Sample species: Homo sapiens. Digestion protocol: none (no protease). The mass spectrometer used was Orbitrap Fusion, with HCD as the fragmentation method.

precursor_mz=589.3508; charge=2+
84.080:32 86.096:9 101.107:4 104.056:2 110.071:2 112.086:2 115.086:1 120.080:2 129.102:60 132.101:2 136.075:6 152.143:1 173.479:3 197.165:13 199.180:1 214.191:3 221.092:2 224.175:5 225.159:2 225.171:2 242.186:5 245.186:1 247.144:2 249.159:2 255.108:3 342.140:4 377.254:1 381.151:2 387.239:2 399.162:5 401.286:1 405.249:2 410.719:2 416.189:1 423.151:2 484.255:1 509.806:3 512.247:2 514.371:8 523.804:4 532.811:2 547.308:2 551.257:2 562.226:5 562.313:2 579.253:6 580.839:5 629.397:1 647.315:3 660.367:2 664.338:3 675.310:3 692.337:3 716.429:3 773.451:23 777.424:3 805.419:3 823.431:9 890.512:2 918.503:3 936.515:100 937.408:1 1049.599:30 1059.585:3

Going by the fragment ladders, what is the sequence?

The precursor sits at m/z 589.3508 with charge 2+, so the neutral mass is 1176.687 Da.

The y series goes from the C-terminus, and its starting value is water plus a proton (19.018):
y1 132.101: +113.083 = L/I
y2 245.186: +113.085 = L/I
y4 514.371: +269.185 = a mass that would fit L/I + R
y5 629.397: +115.026 = D
y6 716.429: +87.032 = S
y7 773.451: +57.022 = G
y8 936.515: +163.064 = Y
y9 1049.599: +113.084 = L/I
Subtracting the last y ion from MH+: 128.10 = K

b series (read from the N-terminus; start 1.007, a proton):
b2 242.186: +241.179 = a mass that would fit K + L/I
b3 405.249: +163.063 = Y

What the steps support is KLYGSD<269.185>LL; they leave the rest open. Leu and Ile weigh the same, so both are written L.

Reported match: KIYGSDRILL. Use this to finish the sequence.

269.185: RI, 269.185 by calculation
Its calculated mass is 1176.687 Da, and the precursor gives 1176.687.

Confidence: 0.99
Interpreted peaks:
immonium K-NH3 84.08
immonium L/I 86.10
a1 101.11
immonium R-NH3 112.09
y1 132.10
immonium Y 136.08
a2 214.19
YG internal 221.09
b2-H2O 224.18
b2-NH3 225.16
b2 242.19
y2 245.19
a3 377.25
b3-H2O 387.24
b3 405.25
b7++ 410.72
GSDR internal 416.19
YGSD internal 423.15
y4 514.37
b9++ 523.80
precursor-NH3++ 580.84
y5 629.40
y6 716.43
y7 773.45
y8-H2O 918.50
y8 936.52
y9 1049.60